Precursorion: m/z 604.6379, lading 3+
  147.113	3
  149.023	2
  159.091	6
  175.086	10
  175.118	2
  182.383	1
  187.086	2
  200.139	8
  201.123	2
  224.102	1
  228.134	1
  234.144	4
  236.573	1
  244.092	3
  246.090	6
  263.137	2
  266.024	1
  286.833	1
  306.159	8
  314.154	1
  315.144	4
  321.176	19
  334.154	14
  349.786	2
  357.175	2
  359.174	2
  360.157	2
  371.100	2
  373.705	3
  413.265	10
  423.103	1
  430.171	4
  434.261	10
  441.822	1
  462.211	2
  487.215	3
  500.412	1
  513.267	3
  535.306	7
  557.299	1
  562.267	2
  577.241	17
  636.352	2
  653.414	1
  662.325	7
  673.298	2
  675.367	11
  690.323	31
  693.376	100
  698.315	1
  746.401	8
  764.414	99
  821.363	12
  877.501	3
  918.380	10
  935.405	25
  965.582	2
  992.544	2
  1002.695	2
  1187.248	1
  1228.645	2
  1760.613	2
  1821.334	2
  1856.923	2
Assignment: FWQDLMNIAGTTLSSK
Confidence in the match: almost certain, 99%
Close rivals: none found
Modified residues: none; Chemical formula: C81H126N20O25S; Monoisotopic mass: 1810.8924 Da; Mass error: -0.3 ppm; Matched intensity: 86%; Source protein: T-complex protein 1 subunit beta (Cct2, P80314); Location: 155-170; Protein's organism: Mus musculus; Residues the ladder does not order: F1-W2
Annotated peaks: y1+ at 147.11 | immonium W at 159.09 | internal NI-CO at 200.14 | internal LS at 201.12 | internal NI at 228.13 | y2+ at 234.14 | internal QD at 244.09 | internal MN at 246.09 | a2+ at 306.16 | internal WQ at 315.14 | y3+ at 321.18 | b2+ at 334.15 | internal QDL at 357.18 | internal LMN at 359.17 | internal DLM at 360.16 | y8-H2O++ at 373.71 | internal WQD at 430.17 | y4+ at 434.26 | b3+ at 462.21 | y5+ at 535.31 | b4+ at 577.24 | y6+ at 636.35 | a5+ at 662.33 | b5-NH3+ at 673.30 | y7-H2O+ at 675.37 | b5+ at 690.32 | y7+ at 693.38 | y8-H2O+ at 746.40 | y8+ at 764.41 | b6+ at 821.36 | y9+ at 877.50 | b7-NH3+ at 918.38 | b7+ at 935.41

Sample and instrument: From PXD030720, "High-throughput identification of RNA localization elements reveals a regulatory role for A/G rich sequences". The sample under study is from Mus musculus. Recorded for this sample: material: RNA pull-down eluate from differentiated neuronal cell lysate; extract: desthiobiotinylated RNA affinity purification. The sample was digested using trypsin. Acquisition instrument: Q Exactive HF. Fragment m/z values are singly charged equivalents where a charge could be assigned, and as recorded otherwise.